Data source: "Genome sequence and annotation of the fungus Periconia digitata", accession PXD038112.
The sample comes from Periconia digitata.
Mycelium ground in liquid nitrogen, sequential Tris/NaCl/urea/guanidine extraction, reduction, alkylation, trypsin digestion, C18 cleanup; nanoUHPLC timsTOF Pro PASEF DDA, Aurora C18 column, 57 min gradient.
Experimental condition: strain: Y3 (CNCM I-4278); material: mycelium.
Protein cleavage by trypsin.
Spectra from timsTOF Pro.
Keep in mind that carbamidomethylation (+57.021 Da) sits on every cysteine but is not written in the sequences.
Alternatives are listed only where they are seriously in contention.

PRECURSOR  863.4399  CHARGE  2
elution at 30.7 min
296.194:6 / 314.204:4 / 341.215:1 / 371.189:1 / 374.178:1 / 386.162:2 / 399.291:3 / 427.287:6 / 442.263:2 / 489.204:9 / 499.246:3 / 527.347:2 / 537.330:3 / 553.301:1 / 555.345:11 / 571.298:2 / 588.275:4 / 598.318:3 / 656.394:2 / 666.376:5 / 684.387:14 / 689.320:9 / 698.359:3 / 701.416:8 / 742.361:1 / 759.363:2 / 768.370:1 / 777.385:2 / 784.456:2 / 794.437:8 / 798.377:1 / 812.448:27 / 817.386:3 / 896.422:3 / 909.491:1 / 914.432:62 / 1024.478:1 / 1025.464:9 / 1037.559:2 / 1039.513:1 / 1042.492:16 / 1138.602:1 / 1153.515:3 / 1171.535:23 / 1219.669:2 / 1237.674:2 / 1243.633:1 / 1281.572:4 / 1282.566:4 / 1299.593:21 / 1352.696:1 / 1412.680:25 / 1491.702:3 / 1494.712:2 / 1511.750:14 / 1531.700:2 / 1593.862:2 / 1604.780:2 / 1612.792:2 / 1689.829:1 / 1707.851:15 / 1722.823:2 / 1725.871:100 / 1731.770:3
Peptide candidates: {"LTVLQEQPQTVDFAH": "confident, 99%"}
Elemental formula: C77H120N20O25
Calculated monoisotopic mass: 1724.8733 Da
Precursor error: -4.7 ppm
Species: Periconia digitata
Measured neutral mass: 1724.865 Da
Cleavage: one end was not made by the enzyme
Fragment matches:
296.194,b3-H2O
314.204,b3
341.215,int VLQ
371.189,int LQE
374.178,y3
386.162,int QEQ
427.287,b4
442.263,int TVLQ
489.204,y4
499.246,int LQEQ
537.330,b5-H2O
555.345,b5
588.275,y5
656.394,a6
666.376,b6-H2O
684.387,b6
689.320,y6
784.456,a7
794.437,b7-H2O
798.377,y14-NH3^2
812.448,b7
817.386,y7
896.422,y8-H2O
909.491,b8
914.432,y8
1024.478,y9-H2O
1025.464,y9-NH3
1037.559,b9
1042.492,y9
1138.602,b10
1153.515,y10-H2O
1171.535,y10
1219.669,b11-H2O
1237.674,b11
1281.572,y11-H2O
1282.566,y11-NH3
1299.593,y11
1352.696,b12
1412.680,y12
1494.712,y13-NH3
1511.750,y13
1612.792,y14
1725.871,parent